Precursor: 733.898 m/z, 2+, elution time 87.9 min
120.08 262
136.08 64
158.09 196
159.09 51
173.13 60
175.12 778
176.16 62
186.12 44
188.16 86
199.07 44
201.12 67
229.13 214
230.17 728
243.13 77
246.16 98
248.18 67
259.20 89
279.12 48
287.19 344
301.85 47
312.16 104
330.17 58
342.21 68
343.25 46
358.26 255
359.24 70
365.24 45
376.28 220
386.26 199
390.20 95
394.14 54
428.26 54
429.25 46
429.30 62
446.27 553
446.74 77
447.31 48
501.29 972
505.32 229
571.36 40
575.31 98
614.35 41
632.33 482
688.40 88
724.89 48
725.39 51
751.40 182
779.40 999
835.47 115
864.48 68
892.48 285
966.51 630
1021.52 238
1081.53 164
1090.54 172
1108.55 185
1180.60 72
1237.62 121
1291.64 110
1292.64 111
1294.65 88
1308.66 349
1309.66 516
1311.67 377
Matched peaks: b5 779.40, b3 501.29, y1 175.12, cleaved tag 230.17, y8 966.51, y4 446.27, b4 632.33, b1 287.19, b6 892.48, immonium F 120.08, a2 358.26, b7 1021.52, y2-NH3 229.13, b2 386.26, y1-NH3 158.09, b8 1108.55, a5 751.40, b8-H2O 1090.54, y9 1081.53, y7 835.47, internal IES-H2O 312.16, y2 246.16, y5 575.31, internal FIE 390.20, a1 259.20, y6 688.40, internal IE 243.13, y10 1180.60, y3 359.24, y3-NH3 342.21, a6 864.48, internal SL 201.12, internal SL-CO 173.13, internal IES 330.17, internal DMF 394.14, y4-H2O 428.26, prec-H2O++ M+1 725.39, internal MF 279.12, prec-H2O++ 724.89, y4-NH3 429.25
Peptide candidates:
1. [+229.1629]-GVDMFIESLAR	99%
Modified residues: a TMT 6/10/11-plex tag on the N-terminus
Theoretical neutral mass: 1465.7802 Da
Bond coverage: 10 of 10
Protein match: Glycogen [starch] synthase (Gys, A0A4P2VNX2)
Measured neutral mass: 1465.781 Da

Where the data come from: The material is from Haliotis discus hannai. Recorded for this sample: run type: fraction series; material: cerebral ganglion; time of day: 00:00 (group D) and 12:00 (group L) mixed in TMT set. Enzyme: trypsin. Instrument used: LTQ FT. Fragmentation used: HCD.